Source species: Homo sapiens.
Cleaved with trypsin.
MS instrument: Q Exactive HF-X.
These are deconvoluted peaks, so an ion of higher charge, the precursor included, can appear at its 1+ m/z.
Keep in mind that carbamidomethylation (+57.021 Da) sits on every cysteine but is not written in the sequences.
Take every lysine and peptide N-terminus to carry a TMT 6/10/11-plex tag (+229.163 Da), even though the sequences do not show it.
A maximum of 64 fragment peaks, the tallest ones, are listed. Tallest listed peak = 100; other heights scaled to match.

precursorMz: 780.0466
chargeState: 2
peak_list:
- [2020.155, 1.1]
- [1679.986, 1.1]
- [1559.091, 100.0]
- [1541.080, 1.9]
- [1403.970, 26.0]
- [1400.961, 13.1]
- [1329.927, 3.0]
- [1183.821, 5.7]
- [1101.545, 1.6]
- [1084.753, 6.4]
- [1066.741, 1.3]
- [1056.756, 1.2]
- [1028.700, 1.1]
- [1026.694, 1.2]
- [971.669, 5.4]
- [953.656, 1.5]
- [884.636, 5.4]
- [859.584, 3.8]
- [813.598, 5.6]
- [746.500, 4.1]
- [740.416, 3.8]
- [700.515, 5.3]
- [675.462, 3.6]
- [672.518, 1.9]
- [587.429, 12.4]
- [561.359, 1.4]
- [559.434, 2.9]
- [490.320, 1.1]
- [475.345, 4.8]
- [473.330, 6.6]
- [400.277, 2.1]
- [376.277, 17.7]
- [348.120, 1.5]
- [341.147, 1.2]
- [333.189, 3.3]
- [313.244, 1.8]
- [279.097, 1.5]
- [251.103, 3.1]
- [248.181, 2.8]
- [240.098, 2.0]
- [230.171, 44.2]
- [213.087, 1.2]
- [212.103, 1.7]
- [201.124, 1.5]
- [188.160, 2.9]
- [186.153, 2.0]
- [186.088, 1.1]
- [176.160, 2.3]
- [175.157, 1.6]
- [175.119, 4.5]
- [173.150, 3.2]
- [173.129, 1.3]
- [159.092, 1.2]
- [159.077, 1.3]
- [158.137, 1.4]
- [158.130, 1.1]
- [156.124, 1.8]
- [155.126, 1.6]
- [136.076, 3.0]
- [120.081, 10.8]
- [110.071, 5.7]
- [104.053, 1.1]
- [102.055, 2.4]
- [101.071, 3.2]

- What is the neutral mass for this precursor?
  Neutral mass = 2 × (m/z − 1.00728) = 1558.079 Da.

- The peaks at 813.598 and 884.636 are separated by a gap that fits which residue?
  The two peaks differ by 71.038; this matches alanine (A), residue mass 71.037.

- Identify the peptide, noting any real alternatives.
  KLLASLVK (0.99)

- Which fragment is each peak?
  - 376.277: y1+
- 475.345: y2+
- 675.462: y4+
- 746.500: y5+
- 859.584: y6+
- 587.429: b1+
- 700.515: b2+
- 813.598: b3+
- 884.636: b4+
- 971.669: b5+
- 1084.753: b6+
- 1183.821: b7+
- 953.656: b5-H2O+
- 1066.741: b6-H2O+
- 559.434: a1+
- 672.518: a2+
- 1056.756: a6+
- 1559.091: p+
- 230.171: whole tag

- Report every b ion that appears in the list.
  b1, b2, b3, b4, b5, b6 and b7.

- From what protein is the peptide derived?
  Transcription intermediary factor 1-beta (TRIM28, Q13263), residues 254 to 261.